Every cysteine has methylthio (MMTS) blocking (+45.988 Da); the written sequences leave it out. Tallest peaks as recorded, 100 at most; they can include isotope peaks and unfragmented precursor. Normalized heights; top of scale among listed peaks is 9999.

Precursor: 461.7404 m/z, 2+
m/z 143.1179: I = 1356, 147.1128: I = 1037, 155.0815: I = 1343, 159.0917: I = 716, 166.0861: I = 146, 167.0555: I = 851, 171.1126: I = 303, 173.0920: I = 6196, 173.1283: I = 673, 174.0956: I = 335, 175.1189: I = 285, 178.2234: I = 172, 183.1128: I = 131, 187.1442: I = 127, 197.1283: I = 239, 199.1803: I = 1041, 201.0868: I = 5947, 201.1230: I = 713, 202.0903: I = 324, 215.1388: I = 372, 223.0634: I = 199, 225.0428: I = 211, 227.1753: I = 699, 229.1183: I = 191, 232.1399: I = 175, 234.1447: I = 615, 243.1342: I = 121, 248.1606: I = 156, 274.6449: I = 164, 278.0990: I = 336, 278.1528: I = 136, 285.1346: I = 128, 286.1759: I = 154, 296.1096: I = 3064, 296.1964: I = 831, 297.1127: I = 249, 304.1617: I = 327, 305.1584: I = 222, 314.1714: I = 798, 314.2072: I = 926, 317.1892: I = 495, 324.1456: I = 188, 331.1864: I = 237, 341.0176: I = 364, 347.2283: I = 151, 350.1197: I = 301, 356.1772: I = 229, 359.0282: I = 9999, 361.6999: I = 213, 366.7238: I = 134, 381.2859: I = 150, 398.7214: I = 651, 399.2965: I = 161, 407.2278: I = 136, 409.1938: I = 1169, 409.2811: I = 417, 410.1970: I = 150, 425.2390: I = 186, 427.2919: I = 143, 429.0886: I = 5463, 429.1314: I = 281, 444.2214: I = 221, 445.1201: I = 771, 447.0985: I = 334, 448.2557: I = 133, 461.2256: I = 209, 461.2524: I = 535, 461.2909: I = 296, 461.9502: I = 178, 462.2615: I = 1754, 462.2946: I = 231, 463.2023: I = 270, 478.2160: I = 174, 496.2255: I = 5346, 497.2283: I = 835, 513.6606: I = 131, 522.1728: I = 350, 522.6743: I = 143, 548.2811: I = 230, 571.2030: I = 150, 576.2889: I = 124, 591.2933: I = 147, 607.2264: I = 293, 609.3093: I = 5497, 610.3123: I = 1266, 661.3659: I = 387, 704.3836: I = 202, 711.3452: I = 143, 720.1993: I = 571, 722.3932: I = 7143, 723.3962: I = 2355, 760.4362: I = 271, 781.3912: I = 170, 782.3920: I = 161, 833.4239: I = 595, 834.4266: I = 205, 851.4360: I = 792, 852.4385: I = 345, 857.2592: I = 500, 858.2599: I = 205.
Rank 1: AEIISLCK
How sure: 0.99
Modified residues: only the fixed ones
Share of listed intensity explained: 59%
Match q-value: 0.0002
Organism: Mus musculus
Order not shown by the fragments: none
Fragment assignments: 722.3932 y6, 173.0920 a2, 201.0868 b2, 609.3093 y5, 496.2255 y4, 296.1096 y2, 723.3962 y6 13C, 610.3123 y5 13C, 409.1938 y3, 199.1803 internal II-CO, 147.1128 y1, 314.2072 internal IIS, 497.2283 y4 13C, 296.1964 internal IIS-H2O, 314.1714 b3, 851.4360 y7, 201.1230 internal IS, 227.1753 internal II, 173.1283 internal IS-CO, 833.4239 y7-H2O, 215.1388 internal EI-CO, 852.4385 y7 13C, 278.0990 y2-H2O, 174.0956 a2 13C, 202.0903 b2 13C, 350.1197 internal SLC, 463.2023 internal ISLC, 297.1127 y2 13C, 305.1584 y5^2, 361.6999 y6^2, 834.4266 y7-H2O 13C, 704.3836 y6-H2O, 478.2160 y4-H2O, 286.1759 a3, 410.1970 y3 13C, 591.2933 y5-H2O, 427.2919 internal IISL, 183.1128 internal IS-H2O, 243.1342 internal EI

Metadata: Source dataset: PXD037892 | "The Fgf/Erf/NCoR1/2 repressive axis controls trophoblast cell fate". Biological source: Mus musculus. Recorded for this sample: strain: TSGFP trophoblast stem cell line; material: trophoblast stem cells; genotype: Tbl1x-3xFlag overexpression; treatment: PD0325901; dose: 3 µM; extract: anti-FLAG co-immunoprecipitation of nuclear extract, on-bead digest; method: Orbitrap Fusion Lumos. The proteins underwent trypsin digestion. Fragmentation mode: HCD.